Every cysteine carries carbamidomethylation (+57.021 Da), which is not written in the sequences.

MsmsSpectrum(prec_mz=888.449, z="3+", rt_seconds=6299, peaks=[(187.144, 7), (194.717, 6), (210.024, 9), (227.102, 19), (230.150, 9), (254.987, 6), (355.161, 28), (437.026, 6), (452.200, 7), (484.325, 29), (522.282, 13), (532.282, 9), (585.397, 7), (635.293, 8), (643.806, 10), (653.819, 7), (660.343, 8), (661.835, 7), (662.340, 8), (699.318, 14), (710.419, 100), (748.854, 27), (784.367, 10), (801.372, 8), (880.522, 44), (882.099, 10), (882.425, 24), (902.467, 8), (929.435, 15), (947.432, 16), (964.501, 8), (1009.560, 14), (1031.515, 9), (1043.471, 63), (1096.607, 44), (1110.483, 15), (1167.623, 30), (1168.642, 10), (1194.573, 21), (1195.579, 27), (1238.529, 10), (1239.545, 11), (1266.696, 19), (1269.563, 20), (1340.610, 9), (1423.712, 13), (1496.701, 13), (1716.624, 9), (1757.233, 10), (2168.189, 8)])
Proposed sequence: AEEAARATENPEQVASEGLPEPVLR
Match confidence: very likely
Modified residues: none
Chemical formula: C112H183N33O42
Calculated mass: 2662.3198 Da
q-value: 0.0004
Species: Homo sapiens
Measured neutral mass: 2662.325 Da
Cleavage: one end was not made by the enzyme
Stretches of unproven order: A1-E9, P11-E12, G18-L19, P20-E21, P22-R25
What each peak is: 484.325: y4; 710.419: y6; 880.522: y8; 1009.560: y9; 1096.607: y10; 1167.623: y11; 1266.696: y12; 929.435: b9; 1043.471: b10; 1269.563: b12; 635.293: b12²⁺; 699.318: b13²⁺; 1496.701: b14; 748.854: b14²⁺; 784.367: b15²⁺; 227.102: int(PE); 355.161: int(PEQ)

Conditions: Organisms in this study: Homo sapiens and Mus musculus. The proteins were cleaved with trypsin. Measured on Q Exactive.